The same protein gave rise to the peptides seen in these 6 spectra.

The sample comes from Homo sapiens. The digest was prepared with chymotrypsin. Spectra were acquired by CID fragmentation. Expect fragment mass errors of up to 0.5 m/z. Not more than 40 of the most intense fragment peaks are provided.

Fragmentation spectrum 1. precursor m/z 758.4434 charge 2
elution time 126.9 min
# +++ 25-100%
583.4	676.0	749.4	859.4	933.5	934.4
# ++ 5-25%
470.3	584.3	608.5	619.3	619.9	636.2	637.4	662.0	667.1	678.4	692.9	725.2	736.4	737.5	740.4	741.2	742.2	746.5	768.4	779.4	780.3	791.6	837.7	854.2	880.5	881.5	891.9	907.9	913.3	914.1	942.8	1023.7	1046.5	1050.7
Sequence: LEKVLPSLGISNVF
Conf.: confident
What each peak is:
y6 636.2
y9 933.5
y10 1046.5
b4 470.3
b5 583.4
b8 880.5
b10 1050.7
b13++ 676.0
y6-NH3 619.3
b5 iso1 584.3
b8 iso1 881.5
y9 iso1 934.4

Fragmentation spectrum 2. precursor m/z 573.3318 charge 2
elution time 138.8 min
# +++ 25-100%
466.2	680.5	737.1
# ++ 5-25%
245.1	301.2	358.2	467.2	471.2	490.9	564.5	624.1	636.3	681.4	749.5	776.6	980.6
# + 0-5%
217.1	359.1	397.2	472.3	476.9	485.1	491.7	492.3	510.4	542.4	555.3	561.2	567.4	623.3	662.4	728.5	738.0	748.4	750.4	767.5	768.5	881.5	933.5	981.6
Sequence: VLPSLGISNVF
Conf.: confident
What each peak is:
y4 466.2
y6 636.3
y9 933.5
b4 397.2
b5 510.4
b6 567.4
b7 680.5
b8 767.5
b9 881.5
b10 980.6
b5-H2O 492.3
b7-H2O 662.4
precursor-H2O++ 564.5
y4 iso1 467.2
b7 iso1 681.4
b10 iso1 981.6

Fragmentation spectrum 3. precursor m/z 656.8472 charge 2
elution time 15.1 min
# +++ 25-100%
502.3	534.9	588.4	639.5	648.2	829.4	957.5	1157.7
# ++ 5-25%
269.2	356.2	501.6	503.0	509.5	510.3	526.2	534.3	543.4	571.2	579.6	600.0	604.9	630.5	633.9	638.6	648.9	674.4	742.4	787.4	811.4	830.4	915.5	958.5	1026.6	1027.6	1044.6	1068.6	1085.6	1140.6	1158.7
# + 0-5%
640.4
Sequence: NLQKSSEKELH
Conf.: confident
What each peak is:
y2 269.2
y4 526.2
y6 742.4
y7 829.4
y8 957.5
y9 1085.6
y9++ 543.4
y10++ 600.0
b3 356.2
b5 571.2
b7 787.4
b8 915.5
b9 1044.6
b10 1157.7
b10++ 579.6
y7-H2O 811.4
y9-NH3 1068.6
y9-H2O++ 534.3
b9-H2O 1026.6
b10-NH3 1140.6
precursor-H2O++ 648.2
y7 iso1 830.4
y8 iso1 958.5
b10 iso1 1158.7

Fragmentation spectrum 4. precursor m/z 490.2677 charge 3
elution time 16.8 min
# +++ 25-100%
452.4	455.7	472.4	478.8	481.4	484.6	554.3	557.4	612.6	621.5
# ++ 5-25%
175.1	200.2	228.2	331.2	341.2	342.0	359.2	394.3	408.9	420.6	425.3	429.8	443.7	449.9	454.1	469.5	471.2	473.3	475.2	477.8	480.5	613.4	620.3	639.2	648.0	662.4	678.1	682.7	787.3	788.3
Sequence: NLQKSSEKELHR
Conf.: confident
What each peak is:
y1 175.1
y3 425.3
y4 554.3
y5 682.7
y9++ 557.4
y10++ 621.5
y11++ 678.1
y11+++ 452.4
b2 228.2
b7 787.3
b7++ 394.3
b11++ 648.0
a2 200.2
precursor-H2O+++ 484.6
b7 iso1 788.3

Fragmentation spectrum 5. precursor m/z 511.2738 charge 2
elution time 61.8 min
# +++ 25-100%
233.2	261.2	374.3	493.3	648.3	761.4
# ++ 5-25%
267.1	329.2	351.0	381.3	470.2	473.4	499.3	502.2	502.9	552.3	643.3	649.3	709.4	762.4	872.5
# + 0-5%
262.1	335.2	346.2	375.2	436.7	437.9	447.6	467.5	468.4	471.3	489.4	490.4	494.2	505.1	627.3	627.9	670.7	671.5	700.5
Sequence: FILPSEGKM
Conf.: confident
What each peak is:
y3 335.2
y6 648.3
y7 761.4
y7++ 381.3
y8++ 437.9
b2 261.2
b3 374.3
b4 471.3
b8 872.5
y5-H2O++ 267.1
a2 233.2
a3 346.2
precursor-H2O++ 502.2
b3 iso1 375.2
y6 iso1 649.3
y7 iso1 762.4

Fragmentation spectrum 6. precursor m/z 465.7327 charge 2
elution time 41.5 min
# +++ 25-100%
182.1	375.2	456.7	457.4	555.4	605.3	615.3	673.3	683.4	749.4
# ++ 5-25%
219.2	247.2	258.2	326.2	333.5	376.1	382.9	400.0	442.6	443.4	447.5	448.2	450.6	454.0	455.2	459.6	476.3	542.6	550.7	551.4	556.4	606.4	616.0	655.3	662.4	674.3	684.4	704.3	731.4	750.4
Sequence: KFSIEGSY
Conf.: confident
What each peak is:
y1 182.1
y3 326.2
y4 455.2
y6 655.3
b4 476.3
b5 605.3
b6 662.4
b7 749.4
b7++ 375.2
b2-H2O 258.2
b7-H2O 731.4
precursor-H2O++ 456.7
b5 iso1 606.4
b7 iso1 750.4

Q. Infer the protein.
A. Plasma serine protease inhibitor (SERPINA5, P05154).

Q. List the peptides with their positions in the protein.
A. NLQKSSEKELH (98-108), NLQKSSEKELHR (98-109), FILPSEGKM (267-275), KFSIEGSY (305-312), LEKVLPSLGISNVF (314-327), VLPSLGISNVF (317-327).

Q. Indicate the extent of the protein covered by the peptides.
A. Coverage = 43/406 residues = 11%.